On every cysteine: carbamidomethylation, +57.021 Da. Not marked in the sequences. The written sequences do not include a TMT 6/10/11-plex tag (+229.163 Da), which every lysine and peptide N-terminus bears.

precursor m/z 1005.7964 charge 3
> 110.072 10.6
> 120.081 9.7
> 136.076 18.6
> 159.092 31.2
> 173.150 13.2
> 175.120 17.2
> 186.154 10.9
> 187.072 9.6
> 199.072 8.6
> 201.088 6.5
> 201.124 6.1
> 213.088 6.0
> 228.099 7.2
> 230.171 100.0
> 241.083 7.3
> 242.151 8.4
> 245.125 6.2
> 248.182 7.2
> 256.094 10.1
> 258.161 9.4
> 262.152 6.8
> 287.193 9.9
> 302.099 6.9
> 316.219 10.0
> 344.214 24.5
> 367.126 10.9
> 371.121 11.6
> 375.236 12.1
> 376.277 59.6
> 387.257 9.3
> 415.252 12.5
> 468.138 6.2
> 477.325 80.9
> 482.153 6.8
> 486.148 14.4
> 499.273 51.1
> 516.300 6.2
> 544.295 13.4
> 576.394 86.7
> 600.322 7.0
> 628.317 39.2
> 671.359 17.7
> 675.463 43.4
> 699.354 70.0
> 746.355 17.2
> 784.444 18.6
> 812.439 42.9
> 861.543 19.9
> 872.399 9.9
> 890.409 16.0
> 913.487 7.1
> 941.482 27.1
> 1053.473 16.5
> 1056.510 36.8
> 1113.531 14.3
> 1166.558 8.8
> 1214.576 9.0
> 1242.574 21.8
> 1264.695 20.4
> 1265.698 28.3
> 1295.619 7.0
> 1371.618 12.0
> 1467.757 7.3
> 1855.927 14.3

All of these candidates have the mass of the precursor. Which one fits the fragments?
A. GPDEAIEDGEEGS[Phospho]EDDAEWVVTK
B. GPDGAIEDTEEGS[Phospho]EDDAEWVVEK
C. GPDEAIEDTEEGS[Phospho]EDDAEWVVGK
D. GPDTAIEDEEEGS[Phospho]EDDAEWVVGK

Option A: GPDEAIEDGEEGS[Phospho]EDDAEWVVTK. Match counts for b and y ions: 15 for A, 4 for B, 9 for C and 8 for D.

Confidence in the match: 0.90
Fragment annotation:
- 159.092: immonium W
- 187.072: int GE
- 201.088: int EA
- 201.124: int VT
- 213.088: int PD
- 230.171: cleaved tag
- 287.193: b1
- 302.099: int EDG
- 376.277: y1
- 477.325: y2
- 499.273: b3
- 576.394: y3
- 600.322: a4
- 628.317: b4
- 671.359: a5
- 675.463: y4
- 699.354: b5
- 784.444: a6
- 812.439: b6
- 861.543: y5
- 913.487: a7
- 941.482: b7
- 1053.473: y17-H3PO4^2+
- 1056.510: b8
- 1113.531: b9
- 1214.576: a10
- 1242.574: b10
- 1371.618: b11